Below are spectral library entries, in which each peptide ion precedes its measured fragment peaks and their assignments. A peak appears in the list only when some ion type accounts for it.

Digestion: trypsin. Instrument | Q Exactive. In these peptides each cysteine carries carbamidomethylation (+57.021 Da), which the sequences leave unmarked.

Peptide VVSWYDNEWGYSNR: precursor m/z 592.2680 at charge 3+
102.054 : 9 = imm(E)
112.088 : 3 = imm(R-NH3)
136.076 : 34 = imm(Y)
158.093 : 5 = y1-NH3
159.092 : 100 = imm(W)
171.150 : 39 = a2
175.120 : 17 = y1
193.098 : 10 = internal-GY-CO
199.145 : 14 = b2
221.093 : 3 = internal-GY
230.078 : 3 = internal-DN
246.124 : 20 = internal-SW-CO
256.109 : 3 = internal-SW-H2O
268.165 : 3 = b3-H2O
272.136 : 8 = y2-NH3
274.120 : 22 = internal-SW
279.098 : 4 = internal-YD
286.177 : 4 = b3
289.163 : 4 = y2
308.126 : 3 = internal-GYS
359.121 : 4 = internal-DNE
359.169 : 5 = y3-NH3
376.196 : 21 = y3
393.141 : 4 = internal-YDN
437.184 : 2 = internal-SWY
539.260 : 17 = y4
579.255 : 5 = y5-NH3
596.281 : 91 = y5
765.333 : 7 = y6-NH3
782.359 : 31 = y6
893.388 : 3 = y7-H2O
1025.450 : 5 = y8
1140.478 : 4 = y9
1303.542 : 4 = y10
Reliability: 99%

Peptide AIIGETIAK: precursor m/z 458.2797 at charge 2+
102.055 : 3 = imm(E)
129.102 : 14 = y1-H2O
130.087 : 6 = y1-NH3
143.118 : 4 = internal-IG-CO
147.113 : 12 = y1
157.134 : 100 = a2
159.076 : 2 = internal-GE-CO
171.113 : 7 = internal-IG
185.128 : 22 = b2
187.071 : 6 = internal-GE
187.144 : 6 = internal-TI-CO
197.129 : 4 = internal-TI-H2O
200.139 : 4 = y2-H2O
213.087 : 2 = internal-ET-H2O
215.139 : 4 = internal-TI
218.150 : 20 = y2
231.097 : 3 = internal-ET
270.109 : 13 = internal-GET-H2O
286.176 : 2 = internal-TIA
288.119 : 23 = internal-GET
300.156 : 7 = internal-IGE
331.234 : 9 = y3
401.204 : 15 = internal-IGET
432.281 : 9 = y4
561.322 : 2 = y5
618.345 : 36 = y6
731.429 : 25 = y7
Reliability: 99%

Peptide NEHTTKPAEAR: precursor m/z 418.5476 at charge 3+
102.055 : 17 = imm(E)
110.072 : 61 = imm(H)
158.093 : 17 = y1-NH3
175.119 : 21 = y1
246.156 : 44 = y2
272.148 : 29 = y5++
375.202 : 20 = y3
446.234 : 28 = y4
543.289 : 100 = y5
Reliability: 99%

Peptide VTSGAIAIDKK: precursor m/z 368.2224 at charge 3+
129.103 : 100 = y1-H2O
130.087 : 29 = y1-NH3
147.113 : 37 = y1
173.129 : 27 = a2
201.124 : 16 = b2
216.099 : 31 = internal-SGA
228.098 : 26 = internal-TSG-H2O
242.150 : 11 = internal-GAI
246.109 : 17 = internal-TSG
256.167 : 3 = internal-AIA
257.198 : 6 = y2-H2O
275.208 : 54 = y2
300.155 : 9 = internal-AID
313.187 : 15 = internal-GAIA
317.147 : 13 = internal-TSGA
372.225 : 3 = y3-H2O
390.236 : 31 = y3
428.255 : 3 = internal-AIDK
503.321 : 24 = y4
556.346 : 3 = y5-H2O
574.359 : 62 = y5
687.441 : 22 = y6
758.484 : 3 = y7
815.497 : 14 = y8
Reliability: 99%

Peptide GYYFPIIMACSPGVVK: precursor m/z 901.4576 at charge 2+
120.082 : 12 = imm(F)
129.102 : 5 = y1-H2O
130.087 : 1 = y1-NH3
136.076 : 100 = imm(Y)
147.113 : 3 = y1
155.082 : 4 = internal-PG
183.150 : 22 = internal-PI-CO
193.098 : 14 = a2
211.145 : 18 = internal-PI
217.136 : 3 = internal-FP-CO
221.093 : 16 = b2
228.171 : 1 = y2-H2O
242.113 : 1 = internal-SPG
245.129 : 4 = internal-FP
246.181 : 4 = y2
254.151 : 5 = internal-PGV
283.145 : 8 = internal-YF-CO
311.139 : 3 = internal-YF
324.230 : 11 = internal-PII
353.219 : 4 = internal-PGVV
384.156 : 13 = b3
402.273 : 1 = y4
455.269 : 3 = internal-PIIM
499.326 : 25 = y5
526.304 : 3 = internal-PIIMA
586.360 : 10 = y6
746.384 : 8 = y7
817.435 : 7 = y8
948.461 : 11 = y9
1061.546 : 11 = y10
1174.617 : 2 = y11
1271.693 : 12 = y12
Reliability: 99%